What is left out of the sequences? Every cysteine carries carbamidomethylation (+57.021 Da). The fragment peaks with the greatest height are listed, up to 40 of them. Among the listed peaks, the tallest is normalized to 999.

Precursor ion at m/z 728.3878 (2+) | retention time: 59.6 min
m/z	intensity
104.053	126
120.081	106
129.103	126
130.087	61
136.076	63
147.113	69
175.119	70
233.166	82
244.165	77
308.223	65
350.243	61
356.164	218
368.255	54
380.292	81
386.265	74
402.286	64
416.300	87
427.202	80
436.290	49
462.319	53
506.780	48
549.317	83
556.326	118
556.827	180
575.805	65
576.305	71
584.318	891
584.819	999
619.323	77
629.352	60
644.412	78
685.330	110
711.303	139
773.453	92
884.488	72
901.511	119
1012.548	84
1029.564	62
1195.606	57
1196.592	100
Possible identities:
1. (pyro)-QLMAQQELDRIK (prob. 99%)
Modifications: cyclisation to pyroglutamate on the N-terminus | Theoretical neutral mass: 1454.7551 Da | Mass error: +4.0 ppm | Bonds covered: 8 of 11
Explained peaks:
104.053	126	imm(M)
120.081	106	none
129.103	126	y(1)-18
130.087	61	y(1)-17
136.076	63	none
147.113	69	y(1)
175.119	70	none
233.166	82	none
244.165	77	none
308.223	65	none
350.243	61	none
356.164	218	b(3)
368.255	54	none
380.292	81	none
386.265	74	none
402.286	64	none
416.300	87	y(3)
427.202	80	b(4)
436.290	49	none
462.319	53	none
506.780	48	y(8)-17(2+)
549.317	83	none
556.326	118	none
556.827	180	none
575.805	65	none
576.305	71	none
584.318	891	none
584.819	999	none
619.323	77	none
629.352	60	none
644.412	78	y(5)
685.330	110	none
711.303	139	none
773.453	92	y(6)
884.488	72	y(7)-17
901.511	119	y(7)
1012.548	84	y(8)-17
1029.564	62	y(8)
1195.606	57	none
1196.592	100	b(10)

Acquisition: The material is from Homo sapiens. Digestion enzyme: trypsin. Acquired with HCD fragmentation.